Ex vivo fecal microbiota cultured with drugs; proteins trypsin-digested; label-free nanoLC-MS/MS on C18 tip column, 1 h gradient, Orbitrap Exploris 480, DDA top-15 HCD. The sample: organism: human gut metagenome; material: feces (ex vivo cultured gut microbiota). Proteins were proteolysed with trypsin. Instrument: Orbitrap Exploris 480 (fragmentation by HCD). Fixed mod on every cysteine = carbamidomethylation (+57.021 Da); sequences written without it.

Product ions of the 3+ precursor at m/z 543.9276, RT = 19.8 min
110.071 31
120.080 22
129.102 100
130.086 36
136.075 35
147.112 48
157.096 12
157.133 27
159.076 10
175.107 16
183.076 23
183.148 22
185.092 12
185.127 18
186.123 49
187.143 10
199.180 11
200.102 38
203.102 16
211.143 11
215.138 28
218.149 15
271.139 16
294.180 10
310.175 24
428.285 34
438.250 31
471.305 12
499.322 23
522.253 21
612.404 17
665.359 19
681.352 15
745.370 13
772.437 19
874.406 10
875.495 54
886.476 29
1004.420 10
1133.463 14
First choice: AQAIIENCAHPDYK
Est. probability: 99%
Chemical formula: C70H108N20O23S
Calculated mass: 1628.7617 Da
Precursor mass error: -0.4 ppm
Intensity explained: 41%
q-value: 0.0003
Measured neutral mass: 1628.761 Da
Order taken from the database: A1-Q2, N7-H10, P11-D12
Matched peaks: 110.071: immonium H; 129.102: y1-H2O+; 130.086: y1-NH3+; 136.075: immonium Y; 147.112: y1+; 183.076: b2-NH3+; 200.102: b2+; 271.139: b3+; 310.175: y2+; 522.253: y4+; 1004.420: y8+; 1133.463: y9+